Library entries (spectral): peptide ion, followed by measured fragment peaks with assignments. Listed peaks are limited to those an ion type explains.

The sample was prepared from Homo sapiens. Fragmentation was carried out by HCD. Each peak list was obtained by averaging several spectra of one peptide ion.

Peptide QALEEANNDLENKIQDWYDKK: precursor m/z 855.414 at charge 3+
182.093 39 b2-H2O
183.077 16 b2-NH3
185.129 13 internal AL
200.103 48 b2
215.139 24 internal LE-CO
243.133 53 internal LE
244.130 24 internal DK
257.196 12 y2-H2O
259.093 30 internal EE
275.207 100 y2
295.176 11 b3-H2O
296.160 48 b3-NH3
302.113 25 internal DW
313.187 42 b3
372.177 20 internal LEE
390.234 31 y3
424.221 21 b4-H2O
425.203 26 b4-NH3
553.289 31 y4
739.374 63 y5
790.401 12 y12++
849.412 42 precursor-H2O+++
904.422 13 b16-H2O++
904.939 21 y14++
953.448 11 y15-NH3++
961.964 26 y15++
965.435 21 y7-NH3
967.419 29 b9-H2O
982.464 42 y7
988.966 22 y16-NH3++
997.488 36 y16++
1052.986 11 y17-H2O++
1053.497 28 y17-NH3++
1062.008 40 y17++
1095.544 37 y8
1118.016 22 y18-NH3++
1126.527 27 y18++
1183.070 27 y19++
1466.715 15 y11
Confidence in the match: confident, 99%